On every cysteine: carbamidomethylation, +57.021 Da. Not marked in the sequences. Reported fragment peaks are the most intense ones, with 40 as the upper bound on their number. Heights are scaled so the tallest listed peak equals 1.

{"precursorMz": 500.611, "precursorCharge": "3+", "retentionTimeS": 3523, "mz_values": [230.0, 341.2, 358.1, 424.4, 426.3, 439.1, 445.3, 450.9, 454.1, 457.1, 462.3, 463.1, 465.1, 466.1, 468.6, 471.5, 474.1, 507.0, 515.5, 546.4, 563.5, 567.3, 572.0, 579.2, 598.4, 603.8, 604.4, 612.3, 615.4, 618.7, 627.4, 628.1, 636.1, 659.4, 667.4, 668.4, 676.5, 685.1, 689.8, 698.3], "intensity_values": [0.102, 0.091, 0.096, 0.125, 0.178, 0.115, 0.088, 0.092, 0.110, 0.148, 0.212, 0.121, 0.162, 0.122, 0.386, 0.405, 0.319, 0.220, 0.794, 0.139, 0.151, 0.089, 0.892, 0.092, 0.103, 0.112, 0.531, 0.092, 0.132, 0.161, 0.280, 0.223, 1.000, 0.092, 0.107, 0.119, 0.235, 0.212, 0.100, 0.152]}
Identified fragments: 230.0: b2, 358.1: b3, 515.5: y9²⁺, 572.0: y10²⁺, 598.4: y5-NH3, 615.4: y5, 636.1: y11²⁺, 685.1: b12²⁺
Rank 1: DNQLATNKLKNQL
Certainty: 99%
PTMs: none; Elemental formula: C63H110N20O22; Calculated monoisotopic mass: 1498.8104 Da; Explained intensity: 37%; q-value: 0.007; Source protein: Sporulation-specific protein 15 (spo15, Q10411); Measured neutral mass: 1498.811 Da

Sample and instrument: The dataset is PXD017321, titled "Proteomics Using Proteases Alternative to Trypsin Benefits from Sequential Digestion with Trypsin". Source organism: Schizosaccharomyces pombe OY26. The sample: strain: oy26; material: whole cell lysate; extract: in-gel digest with AspN. Digestion enzyme: Asp-N. The mass spectrometer used was LTQ Orbitrap Elite, with CID as the fragmentation method. Fragment masses are of low resolution, good to about 0.5 m/z.